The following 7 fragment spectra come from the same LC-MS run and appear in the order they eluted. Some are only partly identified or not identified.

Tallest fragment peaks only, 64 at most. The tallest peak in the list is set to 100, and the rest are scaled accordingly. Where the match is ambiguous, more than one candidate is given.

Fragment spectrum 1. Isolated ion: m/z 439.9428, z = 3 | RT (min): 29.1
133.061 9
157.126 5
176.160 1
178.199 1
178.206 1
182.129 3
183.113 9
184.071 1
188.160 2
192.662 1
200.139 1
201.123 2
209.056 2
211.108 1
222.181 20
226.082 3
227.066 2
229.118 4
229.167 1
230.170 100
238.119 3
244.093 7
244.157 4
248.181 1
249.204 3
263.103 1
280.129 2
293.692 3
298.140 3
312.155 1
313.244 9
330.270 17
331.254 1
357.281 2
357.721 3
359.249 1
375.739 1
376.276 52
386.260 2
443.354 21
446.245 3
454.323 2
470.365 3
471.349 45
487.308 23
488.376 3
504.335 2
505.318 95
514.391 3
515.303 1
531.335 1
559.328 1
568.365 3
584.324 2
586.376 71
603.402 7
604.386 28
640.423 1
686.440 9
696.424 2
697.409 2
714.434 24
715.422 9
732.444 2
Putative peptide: K[TMT6plex]LDQVEK[TMT6plex] (confidence 0.70) or [TMT6plex]-KLDQVEK[TMT6plex] (confidence 0.10)
The fragments leave the site open.
Fragment matches (best match): {"internal LD-28": 201.123, "internal LD": 229.118, "cleaved tag": 230.170, "internal DQ": 244.093, "y2-18^2": 244.157, "b3^2": 293.692, "a1": 330.270, "b4^2": 357.721, "y1-17": 359.249, "y1": 376.276, "a2": 443.354, "b2-17": 454.323, "b2": 471.349, "y2-18": 487.308, "y2": 505.318, "b3-18": 568.365, "b3": 586.376, "y3": 604.386, "a4": 686.440, "b4-18": 696.424, "b4-17": 697.409, "b4": 714.434, "y4-17": 715.422, "y4": 732.444}

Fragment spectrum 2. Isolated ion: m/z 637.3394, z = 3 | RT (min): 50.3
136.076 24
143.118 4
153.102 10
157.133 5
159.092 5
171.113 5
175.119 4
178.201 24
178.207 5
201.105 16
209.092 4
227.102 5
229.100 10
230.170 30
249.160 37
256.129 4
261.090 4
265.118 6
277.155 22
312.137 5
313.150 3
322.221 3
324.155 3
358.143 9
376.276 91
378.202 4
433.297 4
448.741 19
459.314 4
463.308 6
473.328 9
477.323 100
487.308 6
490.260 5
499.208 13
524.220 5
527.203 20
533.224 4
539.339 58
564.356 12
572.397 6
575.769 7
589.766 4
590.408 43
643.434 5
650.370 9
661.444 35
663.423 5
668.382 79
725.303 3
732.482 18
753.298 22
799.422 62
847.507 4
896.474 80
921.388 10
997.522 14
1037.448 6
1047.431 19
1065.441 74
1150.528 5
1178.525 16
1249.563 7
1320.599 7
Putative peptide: SNMGHPEPASGLAALTK[TMT6plex] (confidence 0.99)
Calculated monoisotopic mass: 1908.9930 Da | Precursor error: +1.7 ppm
Fragment matches: {"internal GL-28": 143.118, "internal GL": 171.113, "internal PE-18": 209.092, "internal PE": 227.102, "cleaved tag": 230.170, "internal PAS": 256.129, "internal PASG": 313.150, "y4-18^2": 322.221, "internal PEP": 324.155, "y1": 376.276, "y2-18": 459.314, "y2": 477.323, "a5": 499.208, "b11-18^2": 524.220, "b5": 527.203, "b11^2": 533.224, "y3-18": 572.397, "b12^2": 589.766, "y3": 590.408, "y4-18": 643.434, "y4": 661.444, "a7": 725.303, "y5": 732.482, "b7": 753.298, "b9": 921.388, "a11": 1037.448, "b11-18": 1047.431, "b11": 1065.441, "a12": 1150.528, "b12": 1178.525, "b13": 1249.563, "b14": 1320.599}

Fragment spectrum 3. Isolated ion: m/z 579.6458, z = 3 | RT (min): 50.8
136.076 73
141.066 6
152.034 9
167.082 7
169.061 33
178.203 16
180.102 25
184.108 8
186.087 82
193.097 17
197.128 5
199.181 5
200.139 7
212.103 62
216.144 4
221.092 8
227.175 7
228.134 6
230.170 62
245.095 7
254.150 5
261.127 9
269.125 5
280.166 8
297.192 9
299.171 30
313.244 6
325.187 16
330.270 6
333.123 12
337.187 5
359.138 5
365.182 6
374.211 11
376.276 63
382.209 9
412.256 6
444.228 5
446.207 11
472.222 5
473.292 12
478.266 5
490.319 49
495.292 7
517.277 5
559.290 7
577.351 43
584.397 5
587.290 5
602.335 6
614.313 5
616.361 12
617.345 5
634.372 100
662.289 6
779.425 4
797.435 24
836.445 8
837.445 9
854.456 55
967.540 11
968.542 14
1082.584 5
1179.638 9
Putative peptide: GQILM[Oxidation]PNIGYGSNK[TMT6plex] (confidence 0.99)
Calculated monoisotopic mass: 1735.9130 Da | Precursor error: +1.5 ppm
Fragment matches: {"immonium Y": 136.076, "b2-17": 169.061, "internal PN-28": 184.108, "b2": 186.087, "internal GY-28": 193.097, "internal IL-28": 199.181, "internal NI-28": 200.139, "internal PN": 212.103, "internal GY": 221.092, "internal IL": 227.175, "internal NI": 228.134, "cleaved tag": 230.170, "internal M[Oxidation]P": 245.095, "internal LM[Oxidation]": 261.127, "b3": 299.171, "internal PNI": 325.187, "internal M[Oxidation]PN": 359.138, "internal ILM[Oxidation]": 374.211, "y1": 376.276, "internal PNIG": 382.209, "b4": 412.256, "internal LM[Oxidation]PN": 472.222, "y2-17": 473.292, "y2": 490.319, "b5-64": 495.292, "b5": 559.290, "y3": 577.351, "y4-18": 616.361, "y4-17": 617.345, "y4": 634.372, "y5-18": 779.425, "y5": 797.435, "y6-18": 836.445, "y6": 854.456, "y7": 967.540}

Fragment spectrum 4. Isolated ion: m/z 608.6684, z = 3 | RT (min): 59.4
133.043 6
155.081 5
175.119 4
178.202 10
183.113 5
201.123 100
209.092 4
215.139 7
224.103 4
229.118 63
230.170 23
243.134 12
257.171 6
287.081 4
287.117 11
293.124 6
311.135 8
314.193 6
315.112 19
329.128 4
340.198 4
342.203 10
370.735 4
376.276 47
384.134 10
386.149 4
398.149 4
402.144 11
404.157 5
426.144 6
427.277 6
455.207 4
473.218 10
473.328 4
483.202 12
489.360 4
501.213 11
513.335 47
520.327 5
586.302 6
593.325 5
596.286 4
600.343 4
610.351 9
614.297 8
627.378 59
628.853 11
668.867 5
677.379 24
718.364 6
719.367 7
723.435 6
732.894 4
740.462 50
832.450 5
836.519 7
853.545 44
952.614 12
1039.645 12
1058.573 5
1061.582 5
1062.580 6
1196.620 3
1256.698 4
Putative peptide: DLLEPGC[Carbamidomethyl]SVLLNHK[TMT6plex] (confidence 0.99)
Calculated monoisotopic mass: 1822.9814 Da | Precursor error: +1.1 ppm
Fragment matches: {"immonium C(cam)": 133.043, "internal PG": 155.081, "a2": 201.123, "internal LE-28": 215.139, "b2": 229.118, "cleaved tag": 230.170, "internal LE": 243.134, "y2^2": 257.171, "y3^2": 314.193, "internal PGC[Carbamidomethyl]": 315.112, "b3": 342.203, "y4^2": 370.735, "y1": 376.276, "internal PGC[Carbamidomethyl]S": 402.144, "internal GC[Carbamidomethyl]SV": 404.157, "y5^2": 427.277, "internal PGC[Carbamidomethyl]SV": 501.213, "y2": 513.335, "y7^2": 520.327, "y8^2": 600.343, "y3-17": 610.351, "internal PGC[Carbamidomethyl]SVL": 614.297, "y3": 627.378, "y9^2": 628.853, "y10-17^2": 668.867, "y10^2": 677.379, "y4-17": 723.435, "y11-18^2": 732.894, "y4": 740.462, "y5-17": 836.519, "y5": 853.545, "y6": 952.614, "y7": 1039.645, "y9": 1256.698}

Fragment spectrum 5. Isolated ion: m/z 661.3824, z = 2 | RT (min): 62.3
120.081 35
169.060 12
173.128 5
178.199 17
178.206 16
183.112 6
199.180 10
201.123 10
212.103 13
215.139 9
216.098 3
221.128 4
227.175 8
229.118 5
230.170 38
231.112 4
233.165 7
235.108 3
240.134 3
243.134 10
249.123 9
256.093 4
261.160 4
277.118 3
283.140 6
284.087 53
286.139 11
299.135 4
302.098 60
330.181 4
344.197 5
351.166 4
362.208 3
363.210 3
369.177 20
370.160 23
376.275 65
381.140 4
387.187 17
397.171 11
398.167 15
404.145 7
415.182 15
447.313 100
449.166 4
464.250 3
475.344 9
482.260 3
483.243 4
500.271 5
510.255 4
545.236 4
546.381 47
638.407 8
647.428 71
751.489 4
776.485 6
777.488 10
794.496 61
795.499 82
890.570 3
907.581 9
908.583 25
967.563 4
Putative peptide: EGDLLFTVAK[TMT6plex] (confidence 0.99)
Calculated monoisotopic mass: 1320.7492 Da | Precursor error: +0.8 ppm
Fragment matches: {"immonium F": 120.081, "b2-18": 169.060, "internal TV-28": 173.128, "internal TV-18": 183.112, "internal LL-28": 199.180, "internal TV": 201.123, "internal FT-28": 221.128, "internal LL": 227.175, "internal DL": 229.118, "cleaved tag": 230.170, "internal FT-18": 231.112, "internal LF-28": 233.165, "internal FT": 249.123, "internal LF": 261.160, "b3-18": 284.087, "internal GDL": 286.139, "b3": 302.098, "internal LFT-18": 344.197, "internal LFT": 362.208, "y1": 376.275, "a4": 387.187, "b4-18": 397.171, "b4": 415.182, "y2": 447.313, "b5-18": 510.255, "y3": 546.381, "y4": 647.428, "y5-18": 776.485, "y5": 794.496, "y6": 907.581}

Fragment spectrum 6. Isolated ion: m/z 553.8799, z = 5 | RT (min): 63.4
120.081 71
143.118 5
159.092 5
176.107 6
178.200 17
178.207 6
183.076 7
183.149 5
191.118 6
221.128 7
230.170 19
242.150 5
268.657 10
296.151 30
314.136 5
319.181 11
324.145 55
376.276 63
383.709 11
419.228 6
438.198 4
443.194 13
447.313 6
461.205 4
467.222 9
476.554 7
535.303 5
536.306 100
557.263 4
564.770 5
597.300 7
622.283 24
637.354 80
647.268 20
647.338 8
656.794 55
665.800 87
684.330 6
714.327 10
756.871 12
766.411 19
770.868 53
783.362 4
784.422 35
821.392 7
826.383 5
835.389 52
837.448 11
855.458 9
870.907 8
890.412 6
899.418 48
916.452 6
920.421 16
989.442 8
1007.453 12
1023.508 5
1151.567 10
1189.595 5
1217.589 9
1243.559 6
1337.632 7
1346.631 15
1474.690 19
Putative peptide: HWHADLRPDDSPLEAGLAFTC[Carbamidomethyl]K[TMT6plex] (confidence 0.99)
Calculated monoisotopic mass: 2764.3594 Da | Precursor error: +1.3 ppm
Fragment matches: {"immonium F": 120.081, "immonium W": 159.092, "cleaved tag": 230.170, "internal AGL": 242.150, "y2^2": 268.657, "a2": 296.151, "y3^2": 319.181, "b2": 324.145, "y1": 376.276, "y4-18^2": 383.709, "y5-18^2": 419.228, "b3-18": 443.194, "b3": 461.205, "b12^3": 476.554, "y2": 536.306, "b14^3": 557.263, "b9^2": 564.770, "b10^2": 622.283, "y3": 637.354, "b5": 647.268, "b11-18^2": 656.794, "b11^2": 665.800, "b12^2": 714.327, "y4-18": 766.411, "b13^2": 770.868, "y4": 784.422, "b14-18^2": 826.383, "b14^2": 835.389, "y5-18": 837.448, "y5": 855.458, "b15^2": 870.907, "b16-18^2": 890.412, "b16^2": 899.418, "b7": 916.452, "b10": 1243.559}

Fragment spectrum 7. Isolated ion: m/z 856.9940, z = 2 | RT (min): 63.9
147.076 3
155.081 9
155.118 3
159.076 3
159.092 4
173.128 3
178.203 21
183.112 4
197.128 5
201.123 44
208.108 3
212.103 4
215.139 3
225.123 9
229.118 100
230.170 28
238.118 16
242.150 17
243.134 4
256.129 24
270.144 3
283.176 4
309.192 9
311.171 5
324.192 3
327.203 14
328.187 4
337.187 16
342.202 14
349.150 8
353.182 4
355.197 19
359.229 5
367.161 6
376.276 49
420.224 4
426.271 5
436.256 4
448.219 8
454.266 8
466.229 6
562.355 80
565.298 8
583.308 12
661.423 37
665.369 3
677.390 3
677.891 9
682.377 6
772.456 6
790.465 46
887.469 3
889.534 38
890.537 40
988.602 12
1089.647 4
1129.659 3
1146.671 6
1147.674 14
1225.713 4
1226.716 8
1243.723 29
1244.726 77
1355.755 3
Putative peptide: VELQPGTVVEVWK[TMT6plex] (confidence 0.99)
Calculated monoisotopic mass: 1711.9712 Da | Precursor error: +1.3 ppm
Fragment matches: {"internal PG": 155.081, "internal GT": 159.076, "immonium W": 159.092, "a2": 201.123, "internal EL-28": 215.139, "internal EL-18": 225.123, "b2": 229.118, "cleaved tag": 230.170, "internal PGT-18": 238.118, "internal LQ": 242.150, "internal EL": 243.134, "internal PGT": 256.129, "b3-18": 324.192, "internal VVE": 328.187, "b3": 342.202, "internal PGTV": 355.197, "y1": 376.276, "internal PGTVV": 454.266, "y2": 562.355, "internal PGTVVE": 583.308, "y3": 661.423, "y10-18^2": 677.390, "y4-18": 772.456, "y4": 790.465, "y5": 889.534, "y5 isotope": 890.537, "y6": 988.602, "y7": 1089.647, "y8": 1146.671, "y9-18": 1225.713, "y9": 1243.723}

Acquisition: Taxon: Mus musculus. Sample conditions: run type: fraction series; material: liver; genotype: Hlcs floxed; time: 24 h fasted; tmt mix: eGFP-injected control and iCre-injected Hlcs liver knockout; fraction: 14. Proteolysis: trypsin. The peptide ions were fragmented by HCD; the mass spectrometer was Orbitrap Fusion Lumos.